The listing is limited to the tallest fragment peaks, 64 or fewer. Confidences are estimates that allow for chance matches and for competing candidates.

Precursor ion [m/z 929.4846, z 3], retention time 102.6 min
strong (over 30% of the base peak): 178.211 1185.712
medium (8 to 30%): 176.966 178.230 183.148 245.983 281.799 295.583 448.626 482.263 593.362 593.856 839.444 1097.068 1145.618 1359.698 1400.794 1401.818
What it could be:
- GDVPILTTEDDMVSQPAK[+114.0429]ILNFLR 60%
Observed mass: 2785.432 Da
Peak annotations: b5 (482.263), y9++ (593.362), y9 (1185.712), y11 (1400.794)

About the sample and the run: The sample is from Homo sapiens. Conditions of this sample: strain: HEK293T; material: cells; genotype: mysterin RING finger mutant (H4014N) overexpression; extract: K-ε-GG ubiquitin remnant peptide enrichment. Digestion was done with trypsin. Which instrument and fragmentation? Orbitrap Fusion Lumos and HCD.